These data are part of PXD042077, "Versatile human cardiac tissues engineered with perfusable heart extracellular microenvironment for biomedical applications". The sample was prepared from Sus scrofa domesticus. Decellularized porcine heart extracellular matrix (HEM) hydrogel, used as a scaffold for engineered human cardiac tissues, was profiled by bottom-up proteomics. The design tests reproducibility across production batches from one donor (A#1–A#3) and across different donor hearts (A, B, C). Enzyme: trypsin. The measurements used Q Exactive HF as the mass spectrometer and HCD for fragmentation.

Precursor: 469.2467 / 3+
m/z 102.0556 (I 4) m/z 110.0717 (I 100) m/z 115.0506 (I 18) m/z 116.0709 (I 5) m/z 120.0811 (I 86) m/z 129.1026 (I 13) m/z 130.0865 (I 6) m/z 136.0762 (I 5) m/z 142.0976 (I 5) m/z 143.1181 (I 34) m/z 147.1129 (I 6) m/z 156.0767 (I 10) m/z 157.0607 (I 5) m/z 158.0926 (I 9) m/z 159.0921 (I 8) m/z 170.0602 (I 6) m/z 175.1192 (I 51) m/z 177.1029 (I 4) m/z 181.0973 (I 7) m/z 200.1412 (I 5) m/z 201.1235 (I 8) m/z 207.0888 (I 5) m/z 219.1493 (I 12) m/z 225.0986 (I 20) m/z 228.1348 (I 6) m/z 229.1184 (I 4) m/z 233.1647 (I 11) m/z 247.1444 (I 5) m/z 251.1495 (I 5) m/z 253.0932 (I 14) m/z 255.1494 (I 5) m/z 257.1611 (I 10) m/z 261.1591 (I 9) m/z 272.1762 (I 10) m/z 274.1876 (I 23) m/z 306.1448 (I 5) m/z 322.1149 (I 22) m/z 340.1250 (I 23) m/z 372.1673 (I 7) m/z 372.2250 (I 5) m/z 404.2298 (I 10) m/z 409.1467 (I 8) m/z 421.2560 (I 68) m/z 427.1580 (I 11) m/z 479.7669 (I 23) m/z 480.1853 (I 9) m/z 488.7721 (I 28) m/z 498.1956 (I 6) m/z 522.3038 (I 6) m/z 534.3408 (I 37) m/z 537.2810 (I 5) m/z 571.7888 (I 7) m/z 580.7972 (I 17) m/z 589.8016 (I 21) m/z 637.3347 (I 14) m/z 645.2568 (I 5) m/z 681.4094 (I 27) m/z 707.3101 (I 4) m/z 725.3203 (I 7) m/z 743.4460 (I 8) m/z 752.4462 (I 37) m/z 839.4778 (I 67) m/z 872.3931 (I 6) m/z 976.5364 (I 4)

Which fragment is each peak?
imm. H = 110.07, b_2 = 115.05, imm. F = 120.08, y_1-NH3 = 158.09, y_1 = 175.12, a_3 = 200.14, internal IS = 201.12, internal HS-H2O = 207.09, internal FV-CO = 219.15, internal HS = 225.10, b_3 = 228.13, internal FL-CO = 233.16, internal FV = 247.14, internal DH = 253.09, y_2-NH3 = 257.16, internal FL = 261.16, y_2 = 274.19, internal SAF = 306.14, internal SDH-H2O = 322.11, internal SDH = 340.13, y_3-NH3 = 404.23, y_3 = 421.26, internal SDHS = 427.16, y_8-H2O++ = 479.77, y_8++ = 488.77, y_4 = 534.34, y_9-H2O++ = 537.28, y_10-H2O++ = 580.80, y_10++ = 589.80, y_11-H2O++ = 637.33, y_5 = 681.41, b_8-H2O = 707.31, b_8 = 725.32, y_6 = 752.45, y_7 = 839.48, b_9 = 872.39, y_8 = 976.54

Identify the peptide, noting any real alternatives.
1) GGISDHSAFLFVR | almost certain

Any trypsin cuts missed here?
Zero.